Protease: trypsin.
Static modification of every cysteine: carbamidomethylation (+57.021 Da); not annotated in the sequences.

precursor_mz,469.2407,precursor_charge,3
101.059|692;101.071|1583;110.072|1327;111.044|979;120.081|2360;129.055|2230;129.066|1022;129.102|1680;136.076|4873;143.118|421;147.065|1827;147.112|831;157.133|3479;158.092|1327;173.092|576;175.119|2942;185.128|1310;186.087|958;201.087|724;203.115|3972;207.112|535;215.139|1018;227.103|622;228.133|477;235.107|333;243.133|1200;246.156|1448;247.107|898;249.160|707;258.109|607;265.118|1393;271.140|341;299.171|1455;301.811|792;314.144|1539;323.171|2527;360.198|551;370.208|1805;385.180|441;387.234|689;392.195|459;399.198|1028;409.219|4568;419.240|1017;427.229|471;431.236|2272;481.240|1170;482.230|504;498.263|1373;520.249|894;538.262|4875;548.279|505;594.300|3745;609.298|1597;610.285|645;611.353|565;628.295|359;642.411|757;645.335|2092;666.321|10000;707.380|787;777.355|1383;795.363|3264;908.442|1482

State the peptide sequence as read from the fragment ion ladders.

Precursor m/z 469.2407, charge 3+, neutral mass 1404.700 Da.

y ladder as read from the C-terminus, with water plus a proton (19.018) as the base:
y1 175.119: +156.101 = R
y2 246.156: +71.037 = A
y3 409.219: +163.063 = Y
y4 538.262: +129.043 = E
y5 609.298: +71.036 = A
y6 666.321: +57.023 = G
y7 795.363: +129.042 = E
y8 908.442: +113.079 = L/I
From the final y ion to the full peptide (MH+): 497.27 = an unassigned stretch

The b series is read from the N-terminus and starts from a proton (1.007):
b2 185.128: +184.121 = tentatively A + L/I, order unknown
b3 299.171: +114.043 = N
b4 370.208: +71.037 = A
b5 498.263: +128.055 = Q
b6 611.353: +113.090 = L/I

These singly charged ions give only part of the sequence: [184.121 Da]NAQLEGAEYAR. L = Leu or Ile.

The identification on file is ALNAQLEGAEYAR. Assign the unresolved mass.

184.121: AL, 184.121 by calculation
The whole peptide comes to 1404.700 Da, against 1404.700 measured.

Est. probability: 99%
Peak identities:
666.321	y6
538.262	y4
136.076	imm Y
409.219	y3
157.133	a2
795.363	y7
175.119	y1
370.208	b4
609.298	y5
101.071	imm Q
314.144	int NAQ
908.442	y8
299.171	b3
246.156	y2
777.355	y7-H2O
498.263	b5
158.092	y1-NH3
185.128	b2
243.133	int LE
481.240	b5-NH3
129.066	int GA
215.139	int LE-CO
186.087	int NA
520.249	y4-H2O
201.087	int AE
258.109	int EGA
173.092	int AE-CO
611.353	b6
207.112	int YA-CO
228.133	int LN
427.229	int LNAQ
392.195	y3-NH3
235.107	int YA